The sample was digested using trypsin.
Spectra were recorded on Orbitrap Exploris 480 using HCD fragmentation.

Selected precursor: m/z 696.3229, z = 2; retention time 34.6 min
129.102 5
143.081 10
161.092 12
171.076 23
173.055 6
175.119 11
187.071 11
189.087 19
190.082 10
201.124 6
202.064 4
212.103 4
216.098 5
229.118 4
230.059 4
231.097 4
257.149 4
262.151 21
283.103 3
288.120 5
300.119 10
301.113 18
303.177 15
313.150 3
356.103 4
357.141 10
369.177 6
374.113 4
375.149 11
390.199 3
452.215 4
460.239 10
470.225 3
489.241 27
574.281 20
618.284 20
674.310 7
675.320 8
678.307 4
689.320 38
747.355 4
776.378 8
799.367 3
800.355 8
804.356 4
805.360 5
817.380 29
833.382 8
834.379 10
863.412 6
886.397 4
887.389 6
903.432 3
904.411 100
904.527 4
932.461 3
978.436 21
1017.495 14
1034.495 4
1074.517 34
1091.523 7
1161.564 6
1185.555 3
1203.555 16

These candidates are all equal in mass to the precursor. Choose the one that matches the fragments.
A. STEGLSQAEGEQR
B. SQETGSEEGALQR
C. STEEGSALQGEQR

The answer is STEGLSQAEGEQR, option A. Looking at matched b and y ions, we get 12 for A, 3 for B and 6 for C.

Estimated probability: 0.99
Identified fragments:
161.092 → a2
171.076 → b2-18
175.119 → y1
187.071 → internal-EG
189.087 → b2
201.124 → internal-LS
216.098 → internal-SQ
231.097 → internal-TE
288.120 → internal-TEG
300.119 → b3-18
303.177 → y2
357.141 → b4-18
375.149 → b4
470.225 → b5-18
489.241 → y4
618.284 → y5
689.320 → y6
799.367 → y7-18
800.355 → y7-17
817.380 → y7
886.397 → y8-18
887.389 → y8-17
904.411 → y8
1017.495 → y9
1074.517 → y10
1185.555 → y11-18
1203.555 → y11